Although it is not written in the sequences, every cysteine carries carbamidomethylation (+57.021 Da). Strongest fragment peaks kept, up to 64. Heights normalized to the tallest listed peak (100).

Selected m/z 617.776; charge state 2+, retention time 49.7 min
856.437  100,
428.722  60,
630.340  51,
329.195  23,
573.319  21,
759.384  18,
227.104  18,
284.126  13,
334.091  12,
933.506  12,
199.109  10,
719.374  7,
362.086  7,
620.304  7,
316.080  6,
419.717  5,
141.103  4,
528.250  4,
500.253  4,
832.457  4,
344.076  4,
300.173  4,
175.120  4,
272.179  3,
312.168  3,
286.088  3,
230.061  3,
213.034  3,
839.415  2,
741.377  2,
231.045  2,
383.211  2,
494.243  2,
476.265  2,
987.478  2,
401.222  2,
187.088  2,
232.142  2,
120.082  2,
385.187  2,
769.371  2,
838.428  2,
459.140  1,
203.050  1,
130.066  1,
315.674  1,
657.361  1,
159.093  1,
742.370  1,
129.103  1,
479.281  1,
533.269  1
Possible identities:
1. CSMPEGPFPGR (confidence 99%)
Modifications: only the fixed ones
Formula: C52H79N15O16S2
Calculated mass: 1233.5271 Da
Intensity explained: 77%
Cleavages seen: 9 of 10
Organism: Homo sapiens
Observed mass: 1233.537 Da
Stretches of unproven order: C1-S2
Peak assignments: 120.082: imm(F), 175.120: y1, 199.109: internal PE-CO, 227.104: internal PE, 230.061: b2-H2O, 232.142: y2, 284.126: internal PEG, 312.168: y3-NH3, 315.674: y6++, 329.195: y3, 419.717: y8-H2O++, 428.722: y8++, 476.265: y4, 494.243: y9++, 528.250: internal PEGPF, 573.319: y5, 630.340: y6, 741.377: y7-H2O, 759.384: y7, 838.428: y8-H2O, 839.415: y8-NH3, 856.437: y8, 987.478: y9

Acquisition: The sample originates from Homo sapiens. Proteolysis: trypsin. Fragmentation technique: HCD.